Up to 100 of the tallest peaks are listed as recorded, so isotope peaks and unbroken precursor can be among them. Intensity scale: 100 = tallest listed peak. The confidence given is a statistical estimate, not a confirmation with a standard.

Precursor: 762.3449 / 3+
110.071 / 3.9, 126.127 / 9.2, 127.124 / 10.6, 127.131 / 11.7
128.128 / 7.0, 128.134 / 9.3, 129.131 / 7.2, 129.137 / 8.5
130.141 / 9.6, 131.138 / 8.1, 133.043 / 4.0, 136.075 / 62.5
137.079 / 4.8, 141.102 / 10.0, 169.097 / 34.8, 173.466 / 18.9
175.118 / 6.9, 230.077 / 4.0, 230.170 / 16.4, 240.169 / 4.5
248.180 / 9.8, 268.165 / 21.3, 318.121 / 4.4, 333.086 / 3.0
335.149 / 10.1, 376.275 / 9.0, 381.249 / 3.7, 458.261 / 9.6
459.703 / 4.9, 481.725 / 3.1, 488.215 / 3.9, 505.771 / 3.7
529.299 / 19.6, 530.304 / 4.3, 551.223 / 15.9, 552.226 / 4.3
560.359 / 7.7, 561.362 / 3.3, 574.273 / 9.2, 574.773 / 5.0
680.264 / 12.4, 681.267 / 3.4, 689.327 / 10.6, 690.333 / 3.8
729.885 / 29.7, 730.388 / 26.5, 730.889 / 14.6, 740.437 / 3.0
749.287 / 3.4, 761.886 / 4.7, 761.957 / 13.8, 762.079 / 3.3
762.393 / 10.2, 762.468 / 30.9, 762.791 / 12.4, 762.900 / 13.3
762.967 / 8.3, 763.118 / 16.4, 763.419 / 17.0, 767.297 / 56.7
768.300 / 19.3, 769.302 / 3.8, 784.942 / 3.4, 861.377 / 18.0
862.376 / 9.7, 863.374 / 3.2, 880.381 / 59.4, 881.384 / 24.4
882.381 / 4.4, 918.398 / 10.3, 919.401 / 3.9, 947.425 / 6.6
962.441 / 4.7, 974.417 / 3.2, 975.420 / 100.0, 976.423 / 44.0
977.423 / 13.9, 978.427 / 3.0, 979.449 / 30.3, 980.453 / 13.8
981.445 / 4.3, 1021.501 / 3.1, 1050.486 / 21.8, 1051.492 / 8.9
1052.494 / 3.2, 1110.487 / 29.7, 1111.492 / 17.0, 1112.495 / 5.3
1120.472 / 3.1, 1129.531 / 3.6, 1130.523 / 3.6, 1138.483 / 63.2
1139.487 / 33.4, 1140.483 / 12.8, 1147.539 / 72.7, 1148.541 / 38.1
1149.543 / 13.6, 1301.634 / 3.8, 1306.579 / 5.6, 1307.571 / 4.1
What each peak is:
175.118	y(1) +R
335.149	y(2) +C[Carbamidomethyl]
551.223	y(4) +SE
680.264	y(5) +E
767.297	y(6) +S
880.381	y(7) +L
979.449	y(8) +V
1050.486	y(9) +A
1147.539	y(10) +P
574.273	y(10)++
458.261	b(2) +[TMT6plex]-PM
529.299	b(3) +A
689.327	b(4) +C[Carbamidomethyl]
861.377	b(6) +GD
918.398	b(7) +G
975.420	b(8) +G
1138.483	b(9) +Y
1306.579	b(11) +PA
318.121	y(2)-NH3
749.287	y(6)-H2O
1129.531	y(10)-H2O
1120.472	b(9)-H2O
947.425	a(8)
1110.487	a(9)
141.102	PA-CO internal
169.097	PA internal
230.077	GDG internal
268.165	PAV internal
333.086	C[Carbamidomethyl]GD internal
381.249	PAVL internal
133.043	Imm-C(cam)
136.075	Imm-Y
230.170	tag ion
126.127	reporter ion
127.124	reporter ion
127.131	reporter ion
128.128	reporter ion
128.134	reporter ion
129.131	reporter ion
129.137	reporter ion
130.141	reporter ion
131.138	reporter ion
137.079	Imm-Y 13C
530.304	b(3) 13C
552.226	y(4) 13C
574.773	y(10)++ 13C
681.267	y(5) 13C
690.333	b(4) 13C
768.300	y(6) 13C
769.302	y(6) 13C2
862.376	b(6) 13C
863.374	b(6) 13C2
881.384	y(7) 13C
882.381	y(7) 13C2
919.401	b(7) 13C
976.423	b(8) 13C
977.423	b(8) 13C2
978.427	b(8) 13C3
980.453	y(8) 13C
1051.492	y(9) 13C
1052.494	y(9) 13C2
1111.492	a(9) 13C
1112.495	a(9) 13C2
1139.487	b(9) 13C
1140.483	b(9) 13C2
1148.541	y(10) 13C
1149.543	y(10) 13C2
1307.571	b(11) 13C
Suggested sequence: [TMT6plex]-PMAC[Carbamidomethyl]GDGGYPAVLSESEC[Carbamidomethyl]R
Chance of being right: 99%
Molecular formula: C91[13C]4H150N25[15N]O33S3
Precursor error: +0.1 ppm
Intensity explained: 79%
Bonds covered: 15 of 18
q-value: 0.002
From protein: Carboxypeptidase (CTHT_0026440, G0S6J5)
Protein positions: 322-340
Organism: Chaetomium thermophilum
Residues the ladder does not order: P1-M2, G5-D6, S16-E17

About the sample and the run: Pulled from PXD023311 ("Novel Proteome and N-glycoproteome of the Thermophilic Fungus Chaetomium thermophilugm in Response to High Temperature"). Organism: Thermochaetoides thermophila. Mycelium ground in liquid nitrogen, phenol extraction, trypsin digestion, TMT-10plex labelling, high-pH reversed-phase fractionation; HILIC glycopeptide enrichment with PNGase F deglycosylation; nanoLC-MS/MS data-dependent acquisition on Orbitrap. The sample: strain: CGMCC 3.17990; material: mycelium; medium: CCM medium; time: 3 days growth; temperature: 30, 50 and 55 °C mixed in one TMT set; fraction: 9. Digestion: trypsin. Recorded with HCD fragmentation (instrument: Q Exactive Plus).